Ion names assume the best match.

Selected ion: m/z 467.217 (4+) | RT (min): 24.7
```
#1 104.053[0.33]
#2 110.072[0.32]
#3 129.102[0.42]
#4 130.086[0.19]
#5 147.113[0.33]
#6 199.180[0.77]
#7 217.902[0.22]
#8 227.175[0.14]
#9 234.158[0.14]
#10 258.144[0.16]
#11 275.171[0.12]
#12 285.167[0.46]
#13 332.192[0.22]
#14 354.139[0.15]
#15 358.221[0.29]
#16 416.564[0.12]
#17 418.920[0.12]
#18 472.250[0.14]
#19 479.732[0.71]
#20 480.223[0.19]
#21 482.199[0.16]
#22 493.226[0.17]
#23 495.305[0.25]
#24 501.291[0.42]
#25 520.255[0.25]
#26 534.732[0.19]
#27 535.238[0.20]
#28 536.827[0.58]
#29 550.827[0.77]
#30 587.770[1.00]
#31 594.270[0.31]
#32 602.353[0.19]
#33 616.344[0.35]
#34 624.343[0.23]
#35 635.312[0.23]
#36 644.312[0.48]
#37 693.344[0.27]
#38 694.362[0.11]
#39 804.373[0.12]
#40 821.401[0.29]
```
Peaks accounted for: 104.053 (imm(M)), 110.072 (imm(H)), 129.102 (y1-H2O+), 130.086 (y1-NH3+), 147.113 (y1+), 258.144 (y2-NH3+), 275.171 (y2+), 285.167 (b2+), 495.305 (b4+), 534.732 (y9++), 535.238 (y9++ isotope)
Leading candidate: RQPLMGDPEGEHEDQK
ID confidence: 90%
Elemental formula: C76H120N24O29S | Calculated monoisotopic mass: 1864.8374 Da | Share of listed intensity explained: 24% | Backbone bonds with an ion: 5 of 15 | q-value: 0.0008 | From protein: Leucine-rich repeat and transmembrane domain-containing protein 2 (Lrtm2, Q8BGX3) | Position in protein: 349-364 | Measured neutral mass: 1864.839 Da | Residues whose order the peaks leave open: R1-Q2, P3-L4, M5-D7, P8-D14
Likely interfering peptide: LLSEHQVTSSGDK, 3+, precursor 467.57. Ions: 227.175 (b2+), 493.226 (y5+), 594.270 (y6+), 693.344 (y7+), 821.401 (y8+)

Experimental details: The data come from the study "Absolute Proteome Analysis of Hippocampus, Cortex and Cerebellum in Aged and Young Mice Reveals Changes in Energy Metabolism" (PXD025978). Derived from Mus musculus. Sample conditions: strain: C57BL/10J; extract: SDS lysate, MED FASP LysC and trypsin digest. Protease: trypsin. Fragmentation by HCD; spectra measured on Q Exactive HF.